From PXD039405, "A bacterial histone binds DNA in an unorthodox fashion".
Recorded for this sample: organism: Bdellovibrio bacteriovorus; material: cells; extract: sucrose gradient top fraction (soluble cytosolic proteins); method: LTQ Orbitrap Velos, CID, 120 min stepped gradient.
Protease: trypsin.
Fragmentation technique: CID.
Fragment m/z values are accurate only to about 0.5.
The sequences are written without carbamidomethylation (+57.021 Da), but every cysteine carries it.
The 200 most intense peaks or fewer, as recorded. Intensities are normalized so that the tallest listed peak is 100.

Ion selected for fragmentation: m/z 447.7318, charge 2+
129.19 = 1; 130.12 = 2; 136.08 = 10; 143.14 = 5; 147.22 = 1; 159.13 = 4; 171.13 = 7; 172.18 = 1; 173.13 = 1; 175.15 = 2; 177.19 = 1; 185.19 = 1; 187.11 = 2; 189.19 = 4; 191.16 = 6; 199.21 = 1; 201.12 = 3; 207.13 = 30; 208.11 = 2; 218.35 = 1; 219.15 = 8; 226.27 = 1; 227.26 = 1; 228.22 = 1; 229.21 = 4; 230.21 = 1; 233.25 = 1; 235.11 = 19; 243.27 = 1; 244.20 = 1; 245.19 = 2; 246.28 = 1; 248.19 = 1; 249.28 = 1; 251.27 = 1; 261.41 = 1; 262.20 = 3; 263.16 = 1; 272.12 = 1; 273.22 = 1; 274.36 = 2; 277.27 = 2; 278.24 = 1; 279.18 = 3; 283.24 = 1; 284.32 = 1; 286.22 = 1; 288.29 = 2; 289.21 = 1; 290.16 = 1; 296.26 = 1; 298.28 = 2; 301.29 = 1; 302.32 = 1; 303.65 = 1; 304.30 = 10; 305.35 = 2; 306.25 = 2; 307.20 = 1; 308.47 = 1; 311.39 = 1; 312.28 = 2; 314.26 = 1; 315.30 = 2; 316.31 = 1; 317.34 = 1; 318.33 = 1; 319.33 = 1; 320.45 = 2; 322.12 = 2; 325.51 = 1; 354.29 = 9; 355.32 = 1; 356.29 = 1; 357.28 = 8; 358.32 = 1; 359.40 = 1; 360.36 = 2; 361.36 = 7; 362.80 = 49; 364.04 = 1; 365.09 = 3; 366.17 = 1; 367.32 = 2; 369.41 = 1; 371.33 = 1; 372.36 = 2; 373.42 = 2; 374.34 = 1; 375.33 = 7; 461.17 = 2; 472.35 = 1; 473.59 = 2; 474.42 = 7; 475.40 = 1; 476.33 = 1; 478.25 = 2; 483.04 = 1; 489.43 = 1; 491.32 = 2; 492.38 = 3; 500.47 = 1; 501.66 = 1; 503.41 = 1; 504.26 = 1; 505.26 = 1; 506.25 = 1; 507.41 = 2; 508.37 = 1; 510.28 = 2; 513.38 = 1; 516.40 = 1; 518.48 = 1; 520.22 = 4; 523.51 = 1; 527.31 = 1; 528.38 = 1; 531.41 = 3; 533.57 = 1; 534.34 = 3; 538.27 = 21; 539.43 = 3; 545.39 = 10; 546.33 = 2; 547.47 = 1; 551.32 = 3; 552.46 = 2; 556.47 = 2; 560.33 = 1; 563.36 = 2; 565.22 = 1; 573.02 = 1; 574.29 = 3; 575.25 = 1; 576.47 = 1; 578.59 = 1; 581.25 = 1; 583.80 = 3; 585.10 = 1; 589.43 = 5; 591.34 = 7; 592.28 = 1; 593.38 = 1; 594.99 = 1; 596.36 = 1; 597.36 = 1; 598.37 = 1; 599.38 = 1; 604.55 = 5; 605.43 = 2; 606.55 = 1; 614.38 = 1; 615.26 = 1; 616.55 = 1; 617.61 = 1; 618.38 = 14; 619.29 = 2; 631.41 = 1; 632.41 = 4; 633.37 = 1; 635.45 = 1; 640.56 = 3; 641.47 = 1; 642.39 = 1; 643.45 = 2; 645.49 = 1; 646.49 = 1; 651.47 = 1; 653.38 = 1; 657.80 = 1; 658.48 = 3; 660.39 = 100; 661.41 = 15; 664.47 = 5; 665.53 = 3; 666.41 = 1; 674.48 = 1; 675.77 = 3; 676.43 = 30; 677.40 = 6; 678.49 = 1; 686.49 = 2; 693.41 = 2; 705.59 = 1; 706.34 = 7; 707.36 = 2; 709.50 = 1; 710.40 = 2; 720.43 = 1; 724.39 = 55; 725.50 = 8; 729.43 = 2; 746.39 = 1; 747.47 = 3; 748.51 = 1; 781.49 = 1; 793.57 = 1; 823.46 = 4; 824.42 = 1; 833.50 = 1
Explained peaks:
* 175.15 = y1 +R
* 304.30 = y2 +E
* 375.33 = y3 +A
* 538.27 = y4 +Y
* 724.39 = y5 +W
* 362.80 = y5 2+
* 823.46 = y6 +V
* 171.13 = b2 +AV
* 591.34 = b5 +WYA
* 706.34 = y5-H2O
* 143.14 = a2
* 563.36 = a5
* 136.08 = imm. Y
* 159.13 = imm. W
* 539.43 = y4 13C
* 592.28 = b5 13C
* 707.36 = y5-H2O 13C
* 725.50 = y5 13C
* 824.42 = y6 13C
First choice: AVWYAER (0.90)
Formula: C42H59N11O11; Calculated monoisotopic mass: 893.4396 Da; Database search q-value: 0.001; Order not shown by the fragments: none